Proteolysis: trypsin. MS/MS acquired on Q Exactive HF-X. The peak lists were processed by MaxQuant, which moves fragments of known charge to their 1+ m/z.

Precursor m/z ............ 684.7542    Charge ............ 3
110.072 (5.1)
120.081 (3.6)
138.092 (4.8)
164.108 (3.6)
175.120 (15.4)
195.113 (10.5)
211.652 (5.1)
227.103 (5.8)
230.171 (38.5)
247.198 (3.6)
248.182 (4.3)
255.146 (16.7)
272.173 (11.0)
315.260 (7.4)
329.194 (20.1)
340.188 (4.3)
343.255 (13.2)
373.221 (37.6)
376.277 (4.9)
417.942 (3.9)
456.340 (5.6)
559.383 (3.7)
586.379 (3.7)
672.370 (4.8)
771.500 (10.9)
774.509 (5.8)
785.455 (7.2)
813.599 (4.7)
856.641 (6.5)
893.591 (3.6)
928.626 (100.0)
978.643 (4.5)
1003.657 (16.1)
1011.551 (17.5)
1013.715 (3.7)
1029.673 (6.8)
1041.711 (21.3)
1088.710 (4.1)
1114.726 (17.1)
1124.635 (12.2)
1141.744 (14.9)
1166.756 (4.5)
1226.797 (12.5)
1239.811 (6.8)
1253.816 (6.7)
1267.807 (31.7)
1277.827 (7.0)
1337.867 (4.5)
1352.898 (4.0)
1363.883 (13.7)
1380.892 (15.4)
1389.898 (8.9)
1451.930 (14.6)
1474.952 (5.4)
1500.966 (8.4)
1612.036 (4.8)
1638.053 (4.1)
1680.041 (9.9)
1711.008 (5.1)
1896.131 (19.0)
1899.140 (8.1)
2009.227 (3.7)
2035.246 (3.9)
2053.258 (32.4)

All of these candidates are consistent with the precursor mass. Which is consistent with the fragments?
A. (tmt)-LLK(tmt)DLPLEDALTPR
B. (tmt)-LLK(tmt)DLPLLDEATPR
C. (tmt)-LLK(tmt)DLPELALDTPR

(tmt)-LLK(tmt)DLPELALDTPR, candidate C.

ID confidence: confident
Matched peaks: y1 175.120, internal PE 227.103, whole tag 230.171, y2-17 255.146, y2 272.173, a1 315.260, internal LPE 340.188, b1 343.255, y3 373.221, b2 456.340, internal LK(tmt)D 586.379, y6 672.370, y7 785.455, b3 813.599, b4 928.626, y9 1011.551, a5 1013.715, b5 1041.711, y10 1124.635, a7 1239.811, b7 1267.807, a8 1352.898, b8 1380.892, b9 1451.930, b11 1680.041